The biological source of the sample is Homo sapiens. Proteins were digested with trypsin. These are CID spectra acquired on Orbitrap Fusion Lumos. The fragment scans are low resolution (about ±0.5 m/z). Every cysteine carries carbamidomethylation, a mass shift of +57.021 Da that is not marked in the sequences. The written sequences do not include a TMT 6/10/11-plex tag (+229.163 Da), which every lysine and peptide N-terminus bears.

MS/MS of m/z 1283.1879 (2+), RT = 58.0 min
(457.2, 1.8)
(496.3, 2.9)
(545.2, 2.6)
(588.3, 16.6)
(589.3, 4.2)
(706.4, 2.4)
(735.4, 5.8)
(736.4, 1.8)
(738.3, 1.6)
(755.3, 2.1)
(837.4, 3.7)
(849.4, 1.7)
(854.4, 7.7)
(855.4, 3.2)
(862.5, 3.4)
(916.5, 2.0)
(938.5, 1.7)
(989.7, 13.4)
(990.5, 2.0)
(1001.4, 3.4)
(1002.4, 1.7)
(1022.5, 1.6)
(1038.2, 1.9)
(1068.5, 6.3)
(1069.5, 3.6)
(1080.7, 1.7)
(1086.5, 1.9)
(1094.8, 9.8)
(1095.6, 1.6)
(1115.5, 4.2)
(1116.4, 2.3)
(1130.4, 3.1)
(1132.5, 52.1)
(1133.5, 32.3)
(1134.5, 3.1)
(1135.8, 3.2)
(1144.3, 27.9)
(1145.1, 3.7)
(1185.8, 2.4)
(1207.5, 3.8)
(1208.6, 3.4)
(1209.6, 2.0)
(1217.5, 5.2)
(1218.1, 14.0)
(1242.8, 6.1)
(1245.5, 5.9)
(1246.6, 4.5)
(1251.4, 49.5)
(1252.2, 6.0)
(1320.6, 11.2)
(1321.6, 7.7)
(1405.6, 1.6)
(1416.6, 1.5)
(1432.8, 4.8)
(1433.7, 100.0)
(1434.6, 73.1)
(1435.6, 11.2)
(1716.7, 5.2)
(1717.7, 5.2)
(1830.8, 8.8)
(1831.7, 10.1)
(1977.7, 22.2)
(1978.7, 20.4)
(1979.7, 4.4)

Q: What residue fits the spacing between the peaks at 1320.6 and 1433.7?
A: With a residue mass of 113.1, leucine or isoleucine (L/I) matches the gap of 113.1.

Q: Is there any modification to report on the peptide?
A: Yes. To be listed: oxidation on M19.

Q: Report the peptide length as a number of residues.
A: 20 residues long.

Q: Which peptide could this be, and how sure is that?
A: HEPIGVCGQIIPWNFPLVM[+15.9949]L
Assignment confidence: 99%

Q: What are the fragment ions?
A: 588.3 (y5) | 849.4 (y7) | 1132.5 (y9) | 1245.5 (y10) | 496.3 (b2) | 706.4 (b4) | 862.5 (b6) | 1022.5 (b7) | 1207.5 (b9) | 1320.6 (b10) | 1433.7 (b11) | 1716.7 (b13) | 1830.8 (b14) | 1977.7 (b15) | 989.7 (b15(2+)) | 1094.8 (b17(2+)) | 1144.3 (b18(2+)) | 1218.1 (b19(2+)) | 1115.5 (y9-NH3) | 589.3 (y5 iso1) | 1116.4 (y9-NH3 iso1) | 1133.5 (y9 iso1) | 1208.6 (b9 iso1) | 1246.6 (y10 iso1) | 1321.6 (b10 iso1) | 1434.6 (b11 iso1) | 1717.7 (b13 iso1) | 1831.7 (b14 iso1) | 1978.7 (b15 iso1)

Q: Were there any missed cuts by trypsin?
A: Count: 0.